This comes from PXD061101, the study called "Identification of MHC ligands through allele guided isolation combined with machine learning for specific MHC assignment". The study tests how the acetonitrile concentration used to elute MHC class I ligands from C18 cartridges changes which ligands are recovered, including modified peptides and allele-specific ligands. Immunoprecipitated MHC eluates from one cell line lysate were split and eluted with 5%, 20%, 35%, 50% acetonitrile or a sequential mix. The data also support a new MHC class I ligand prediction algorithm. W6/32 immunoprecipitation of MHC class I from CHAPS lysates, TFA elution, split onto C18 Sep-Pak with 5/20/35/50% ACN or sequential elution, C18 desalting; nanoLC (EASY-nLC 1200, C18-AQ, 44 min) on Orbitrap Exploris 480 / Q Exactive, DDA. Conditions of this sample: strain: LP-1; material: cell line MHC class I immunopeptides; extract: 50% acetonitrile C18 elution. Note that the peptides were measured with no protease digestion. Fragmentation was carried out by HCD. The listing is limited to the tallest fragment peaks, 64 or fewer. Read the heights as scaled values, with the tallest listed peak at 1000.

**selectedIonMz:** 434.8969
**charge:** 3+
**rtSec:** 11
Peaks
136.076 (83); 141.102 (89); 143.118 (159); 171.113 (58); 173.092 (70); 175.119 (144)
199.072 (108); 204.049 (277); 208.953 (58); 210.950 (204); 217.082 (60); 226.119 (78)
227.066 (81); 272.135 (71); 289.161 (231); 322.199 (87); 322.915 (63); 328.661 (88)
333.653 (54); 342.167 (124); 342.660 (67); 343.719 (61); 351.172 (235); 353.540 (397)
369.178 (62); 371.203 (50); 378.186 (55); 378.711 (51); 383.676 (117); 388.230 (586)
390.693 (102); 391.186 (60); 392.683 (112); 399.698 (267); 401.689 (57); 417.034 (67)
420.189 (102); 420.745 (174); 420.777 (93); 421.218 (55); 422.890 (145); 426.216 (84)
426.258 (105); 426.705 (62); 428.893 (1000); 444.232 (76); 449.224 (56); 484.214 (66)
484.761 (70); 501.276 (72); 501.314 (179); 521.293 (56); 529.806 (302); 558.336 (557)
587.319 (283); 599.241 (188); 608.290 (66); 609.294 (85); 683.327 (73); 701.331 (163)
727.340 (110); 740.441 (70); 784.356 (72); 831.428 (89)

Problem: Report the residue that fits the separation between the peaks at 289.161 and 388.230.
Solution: Gap of 99.069 observed, consistent with residue mass 99.068 for valine (V).

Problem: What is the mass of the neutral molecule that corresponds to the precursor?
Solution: The neutral mass is 1301.669 Da, from (m/z − 1.00728) × 3.

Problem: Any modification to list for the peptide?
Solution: No reportable modification.

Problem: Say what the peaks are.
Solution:
| m/z | ion |
|---|---|
| 175.119 | y1 |
| 289.161 | y2 |
| 388.230 | y3 |
| 501.314 | y4 |
| 558.336 | y5 |
| 343.719 | y6++ |
| 529.806 | y9++ |
| 353.540 | y9+++ |
| 587.319 | y10++ |
| 401.689 | b7++ |
| 272.135 | y2-NH3 |
| 371.203 | y3-NH3 |
| 521.293 | y9-NH3++ |
| 227.066 | b2-H2O |
| 484.214 | b4-H2O |
| 599.241 | b5-H2O |
| 727.340 | b6-H2O |
| 784.356 | b7-H2O |
| 392.683 | b7-H2O++ |
| 449.224 | b8-H2O++ |
| 217.082 | a2 |
| 428.893 | precursor-H2O+++ |
| 143.118 | int GL-CO |
| 171.113 | int GL |
| 501.276 | int TRDK |

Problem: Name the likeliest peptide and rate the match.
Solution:
#1 EDTRDKGLVNR [99%]